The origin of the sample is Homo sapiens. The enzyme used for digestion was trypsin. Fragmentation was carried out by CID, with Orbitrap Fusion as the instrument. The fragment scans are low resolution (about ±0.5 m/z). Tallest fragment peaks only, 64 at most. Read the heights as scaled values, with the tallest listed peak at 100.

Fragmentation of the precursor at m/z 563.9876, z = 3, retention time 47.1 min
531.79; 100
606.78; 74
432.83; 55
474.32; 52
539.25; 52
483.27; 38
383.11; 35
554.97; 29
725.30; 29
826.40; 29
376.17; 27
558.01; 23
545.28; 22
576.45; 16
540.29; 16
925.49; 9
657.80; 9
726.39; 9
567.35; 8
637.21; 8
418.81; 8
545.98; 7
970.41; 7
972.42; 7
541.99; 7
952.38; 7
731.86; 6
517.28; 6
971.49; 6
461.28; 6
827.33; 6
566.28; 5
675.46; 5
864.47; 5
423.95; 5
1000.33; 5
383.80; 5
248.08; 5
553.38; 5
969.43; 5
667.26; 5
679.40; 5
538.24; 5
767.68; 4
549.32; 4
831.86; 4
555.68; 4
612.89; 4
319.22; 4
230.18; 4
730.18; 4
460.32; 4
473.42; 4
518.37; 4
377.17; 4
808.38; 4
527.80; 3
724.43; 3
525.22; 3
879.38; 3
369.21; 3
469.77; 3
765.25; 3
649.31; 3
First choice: [+229.1629]-QAHAQVTWYK[+229.1629] 99%
Modified residues: a TMT 6/10/11-plex tag on the N-terminus and a TMT 6/10/11-plex tag on K10 | Monoisotopic mass: 1688.9404 Da | Precursor error: +0.3 ppm | Cleavages seen: 7 of 9 | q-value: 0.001 | Protein: Basement membrane-specific heparan sulfate proteoglycan core protein (HSPG2, P98160) | Taxon: Homo sapiens | Observed mass: 1688.941 Da | Stretches of unproven order: Q1-H3
Fragment ions:
531.79; 100 ?
606.78; 74 ?
432.83; 55 b6++
474.32; 52 b7-H2O++
539.25; 52 y2+
483.27; 38 b7++
383.11; 35 b5++
554.97; 29 ?
725.30; 29 y3+
826.40; 29 y4+
376.17; 27 y1+
558.01; 23 prec-H2O+++
545.28; 22 ?
576.45; 16 b8++
540.29; 16 y2+ isotope
925.49; 9 y5+
657.80; 9 b9++ or y9-H2O++
726.39; 9 y3+ isotope
567.35; 8 b8-H2O++
637.21; 8 b4+
418.81; 8 ?
545.98; 7 ?
970.41; 7 ?
972.42; 7 ?
541.99; 7 ?
952.38; 7 ?
731.86; 6 ?
517.28; 6 ?
971.49; 6 ?
461.28; 6 ?
827.33; 6 y4+ isotope
566.28; 5 b3+
675.46; 5 ?
864.47; 5 b6+
423.95; 5 ?
1000.33; 5 ?
383.80; 5 ?
248.08; 5 ?
553.38; 5 ?
969.43; 5 ?
667.26; 5 ?
679.40; 5 ?
538.24; 5 a3+
767.68; 4 ?
549.32; 4 ?
831.86; 4 ?
555.68; 4 ?
612.89; 4 ?
319.22; 4 ?
230.18; 4 ?
730.18; 4 ?
460.32; 4 ?
473.42; 4 ?
518.37; 4 ?
377.17; 4 y1+ isotope
808.38; 4 y4-H2O+
527.80; 3 ?
724.43; 3 ?
525.22; 3 ?
879.38; 3 ?
369.21; 3 ?
469.77; 3 ?
765.25; 3 b5+
649.31; 3 ?